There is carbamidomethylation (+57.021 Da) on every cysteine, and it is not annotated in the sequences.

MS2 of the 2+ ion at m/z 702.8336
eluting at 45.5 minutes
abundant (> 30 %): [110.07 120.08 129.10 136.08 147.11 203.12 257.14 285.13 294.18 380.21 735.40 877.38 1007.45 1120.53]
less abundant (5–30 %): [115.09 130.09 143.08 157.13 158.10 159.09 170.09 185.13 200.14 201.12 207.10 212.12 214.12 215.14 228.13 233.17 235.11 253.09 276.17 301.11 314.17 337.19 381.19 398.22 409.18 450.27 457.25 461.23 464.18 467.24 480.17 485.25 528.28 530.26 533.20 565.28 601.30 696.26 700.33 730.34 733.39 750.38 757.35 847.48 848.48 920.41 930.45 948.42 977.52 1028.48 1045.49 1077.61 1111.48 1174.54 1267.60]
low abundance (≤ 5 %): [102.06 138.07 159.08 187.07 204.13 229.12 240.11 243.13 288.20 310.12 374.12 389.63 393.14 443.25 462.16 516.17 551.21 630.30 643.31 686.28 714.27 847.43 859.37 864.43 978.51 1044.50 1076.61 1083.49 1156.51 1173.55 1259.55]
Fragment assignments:
  110.07 imm. H
  120.08 imm. F
  129.10 y1-H2O
  130.09 y1-NH3
  136.08 imm. Y
  147.11 y1
  159.08 internal DA-CO
  187.07 internal DA
  201.12 internal IS
  235.11 internal AY
  257.14 a2
  276.17 y2-H2O
  285.13 b2
  294.18 y2
  301.11 internal GGDA
  380.21 b3-H2O
  393.14 internal YGGD
  398.22 b3
  457.25 y3
  467.24 b4-H2O
  485.25 b4
  528.28 y4
  630.30 b5-H2O
  643.31 y5
  700.33 y6
  757.35 y7
  859.37 b8-H2O
  877.38 b8
  920.41 y8
  948.42 b9
  1007.45 y9
  1083.49 a10
  1111.48 b10
  1120.53 y10
  1267.60 y11
Possible sequences:
* HFISYGGDAYFK | high
Modified residues: none | Elemental formula: C68H89N15O18 | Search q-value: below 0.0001

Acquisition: The sample: organism: Treponema phagedenis; material: cell pellet. Proteolysis was carried out with trypsin. Instrument of acquisition: Q Exactive.